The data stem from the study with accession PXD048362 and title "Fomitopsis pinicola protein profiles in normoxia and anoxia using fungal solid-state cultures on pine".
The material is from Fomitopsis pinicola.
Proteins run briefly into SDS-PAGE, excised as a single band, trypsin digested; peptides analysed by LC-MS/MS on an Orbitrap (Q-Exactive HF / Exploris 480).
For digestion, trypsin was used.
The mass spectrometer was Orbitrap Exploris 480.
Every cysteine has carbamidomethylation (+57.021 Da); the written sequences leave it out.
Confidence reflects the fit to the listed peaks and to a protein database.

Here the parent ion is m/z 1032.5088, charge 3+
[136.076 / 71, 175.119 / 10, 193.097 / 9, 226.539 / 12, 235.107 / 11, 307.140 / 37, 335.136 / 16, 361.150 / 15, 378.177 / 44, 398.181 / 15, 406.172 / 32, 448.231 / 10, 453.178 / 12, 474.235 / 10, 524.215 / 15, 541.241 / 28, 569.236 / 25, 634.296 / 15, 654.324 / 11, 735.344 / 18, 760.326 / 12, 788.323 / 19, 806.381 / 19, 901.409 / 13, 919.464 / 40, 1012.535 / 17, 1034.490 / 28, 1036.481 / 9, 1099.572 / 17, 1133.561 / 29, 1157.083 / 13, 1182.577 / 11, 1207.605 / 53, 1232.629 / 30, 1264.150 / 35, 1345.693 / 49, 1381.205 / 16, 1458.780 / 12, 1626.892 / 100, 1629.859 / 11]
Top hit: GGGYAYITDSSPYHPALIVVDLATGESWR (99%)
Formula: C141H207N35O44
Mass error: +0.3 ppm
Share of listed intensity explained: 77%
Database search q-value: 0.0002
Observed mass: 3094.505 Da
Peak labels:
m/z 175.119: y1
m/z 448.231: y3
m/z 634.296: y5
m/z 735.344: y6
m/z 806.381: y7
m/z 919.464: y8
m/z 1034.490: y9
m/z 1133.561: y10
m/z 1232.629: y11
m/z 1626.892: y15
m/z 1012.535: y18++
m/z 1099.572: y20++
m/z 1157.083: y21++
m/z 1207.605: y22++
m/z 1264.150: y23++
m/z 1381.205: y25++
m/z 335.136: b4
m/z 406.172: b5
m/z 569.236: b6
m/z 307.140: a4
m/z 378.177: a5
m/z 541.241: a6
m/z 235.107: internal YA
m/z 398.181: internal PYH
m/z 136.076: imm. Y